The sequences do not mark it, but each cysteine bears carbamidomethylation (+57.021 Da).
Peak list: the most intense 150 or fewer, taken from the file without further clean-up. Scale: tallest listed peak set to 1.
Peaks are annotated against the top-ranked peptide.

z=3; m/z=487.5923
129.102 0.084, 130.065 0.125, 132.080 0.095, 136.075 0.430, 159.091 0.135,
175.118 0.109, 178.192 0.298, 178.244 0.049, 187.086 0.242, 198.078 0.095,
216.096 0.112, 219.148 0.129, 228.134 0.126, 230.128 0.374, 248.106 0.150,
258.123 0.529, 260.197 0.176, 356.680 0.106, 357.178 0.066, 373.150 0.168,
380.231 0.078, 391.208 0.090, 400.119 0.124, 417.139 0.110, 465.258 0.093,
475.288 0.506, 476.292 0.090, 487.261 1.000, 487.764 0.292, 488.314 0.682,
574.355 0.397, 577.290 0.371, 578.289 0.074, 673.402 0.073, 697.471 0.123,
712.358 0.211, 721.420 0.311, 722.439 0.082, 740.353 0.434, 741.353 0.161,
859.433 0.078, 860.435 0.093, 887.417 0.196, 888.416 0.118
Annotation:
- y1-H2O, 129.102
- imm(Y), 136.075
- imm(W), 159.091
- internal SQ, 216.096
- y2, 260.197
- b3, 391.208
- y4, 475.288
- y4 iso1, 476.292
- y5, 574.355
- b4, 577.290
- b4 iso1, 578.289
- a5, 712.358
- y6, 721.420
- b5, 740.353
- b5 iso1, 741.353
- b6, 887.417
- b6 iso1, 888.416
Leading candidate: SRFWYFVSQLK [confident]
PTMs: none
Formula: C72H101N17O16
Calculated monoisotopic mass: 1459.7612 Da
Cleavages seen: 6 of 10
From protein: Large ribosomal subunit protein eL20 (RPL18A, Q02543)
Location: 42-52
Order not shown by the fragments: S1-F3, S8-Q9, L10-K11

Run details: In terms of species, the sample is from Homo sapiens. Experimental condition: material: retinal pigment epithelium, organelle-enriched fraction; clinical group: early AMD (Minnesota Grading System stage 2). The sample was digested using trypsin. Acquisition instrument: Orbitrap Fusion Lumos.